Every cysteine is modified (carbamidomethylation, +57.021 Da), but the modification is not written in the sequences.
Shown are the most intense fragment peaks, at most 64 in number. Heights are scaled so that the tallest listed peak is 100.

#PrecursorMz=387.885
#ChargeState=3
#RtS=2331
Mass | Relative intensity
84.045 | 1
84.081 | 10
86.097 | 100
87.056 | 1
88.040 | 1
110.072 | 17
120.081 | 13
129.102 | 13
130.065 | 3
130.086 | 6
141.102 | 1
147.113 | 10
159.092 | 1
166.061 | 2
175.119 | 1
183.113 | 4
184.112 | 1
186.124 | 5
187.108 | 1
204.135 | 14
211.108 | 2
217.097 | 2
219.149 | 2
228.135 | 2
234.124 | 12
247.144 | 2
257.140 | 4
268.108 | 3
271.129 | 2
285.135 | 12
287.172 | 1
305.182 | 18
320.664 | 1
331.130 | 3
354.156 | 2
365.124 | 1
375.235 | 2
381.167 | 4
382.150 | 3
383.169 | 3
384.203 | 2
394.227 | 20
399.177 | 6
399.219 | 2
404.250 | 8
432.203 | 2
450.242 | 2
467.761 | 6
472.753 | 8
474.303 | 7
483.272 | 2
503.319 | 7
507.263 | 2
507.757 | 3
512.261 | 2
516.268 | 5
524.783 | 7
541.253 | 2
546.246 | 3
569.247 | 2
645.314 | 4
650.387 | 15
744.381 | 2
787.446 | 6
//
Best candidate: INFHFVVTGK (confidence 0.99)
Elemental formula: C56H84N14O13; Theoretical neutral mass: 1160.6342 Da; Explained intensity: 79%; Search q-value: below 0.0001; From protein: OsmC family protein (H16_A0481, Q0KEE0); Residues: 91-100; Taxon: Cupriavidus necator; Measured neutral mass: 1160.633 Da
Peaks accounted for: y1 147.113 | y2 204.135 | y3 305.182 | y4 404.250 | y5 503.319 | y6 650.387 | y7 787.446 | y7 2+ 394.227 | y8 2+ 467.761 | y9 2+ 524.783 | b2 228.135 | b4 512.261 | y1-H2O 129.102 | y1-NH3 130.086 | y2-H2O 186.124 | y2-NH3 187.108 | y3-H2O 287.172 | y9-NH3 2+ 516.268 | b2-NH3 211.108 | FV-CO internal 219.149 | FV internal 247.144 | FH-CO internal 257.140 | FH internal 285.135 | HFV internal 384.203 | NFH internal 399.177 | FHF internal 432.203 | HFVV internal 483.272 | NFHF internal 546.246 | imm. K-NH3 84.081 | imm. L/I 86.097 | imm. N 87.056 | imm. H 110.072 | imm. F 120.081

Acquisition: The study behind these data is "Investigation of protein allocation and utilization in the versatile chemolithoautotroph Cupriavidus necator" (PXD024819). This one is from Cupriavidus necator H16. Sample conditions: strain: H16 (DSM 428); genome: GCA_000009285.2; material: whole cells; setting: chemostat steady state; medium: minimal medium, ammonium limitation (fructose carbon source); dilution rate: 0.20 per hour. The proteins were cleaved with trypsin. Recorded with HCD fragmentation (instrument: Q Exactive HF).